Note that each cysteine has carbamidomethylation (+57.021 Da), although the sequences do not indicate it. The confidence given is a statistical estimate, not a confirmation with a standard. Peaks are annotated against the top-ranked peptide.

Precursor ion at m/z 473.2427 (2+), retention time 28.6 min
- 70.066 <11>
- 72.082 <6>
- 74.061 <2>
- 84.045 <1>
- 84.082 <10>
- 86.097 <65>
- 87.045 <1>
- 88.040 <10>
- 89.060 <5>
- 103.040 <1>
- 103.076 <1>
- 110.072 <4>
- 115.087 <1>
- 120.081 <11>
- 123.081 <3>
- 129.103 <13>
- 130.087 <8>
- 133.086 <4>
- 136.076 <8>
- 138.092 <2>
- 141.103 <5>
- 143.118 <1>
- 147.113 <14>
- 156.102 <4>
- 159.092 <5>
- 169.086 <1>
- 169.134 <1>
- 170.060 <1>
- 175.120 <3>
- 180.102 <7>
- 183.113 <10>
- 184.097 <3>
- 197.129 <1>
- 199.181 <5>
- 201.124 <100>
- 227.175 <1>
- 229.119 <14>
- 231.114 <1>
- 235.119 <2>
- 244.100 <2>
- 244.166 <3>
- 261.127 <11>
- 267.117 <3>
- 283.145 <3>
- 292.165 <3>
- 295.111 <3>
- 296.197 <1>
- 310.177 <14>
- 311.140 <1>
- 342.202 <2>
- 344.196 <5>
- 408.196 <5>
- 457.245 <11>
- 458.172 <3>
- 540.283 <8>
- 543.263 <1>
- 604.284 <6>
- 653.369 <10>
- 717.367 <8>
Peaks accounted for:
147.11  y1
310.18  y2
457.25  y3
604.28  y4
717.37  y5
229.12  b2
342.20  b3
129.10  y1-18
130.09  y1-17
292.17  y2-18
540.28  y4-64
653.37  y5-64
88.04  a1
201.12  a2
199.18  int(LL-28)
227.18  int(LL)
261.13  int(LM[Oxidation])
267.12  int(M[Oxidation]F-28)
283.15  int(FY-28)
295.11  int(M[Oxidation]F)
311.14  int(FY)
408.20  int(LM[Oxidation]F)
458.17  int(M[Oxidation]FY)
84.08  immonium K-17
86.10  immonium L/I
120.08  immonium F
136.08  immonium Y
Best candidate: DLLM[Oxidation]FYK, probability 0.99
Intensity explained: 78%
Bond coverage: 5 of 6
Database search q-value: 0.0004
From protein: CBS domain-containing protein (NITMOv2_1735, A0A0K2GB32)
Residues: 118-124
Residues whose order the peaks leave open: D1-L2

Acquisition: The sample is from Nitrospira moscoviensis. Sample details: strain: M-1; genome: NZ_CP011801.1; material: cells; medium: NOB mineral salts medium with nitrite; setting: membrane bioreactor, steady state; extract: membrane protein fraction (DDM solubilised). Peptides were produced with trypsin as the protease. The mass spectrometer was Q Exactive.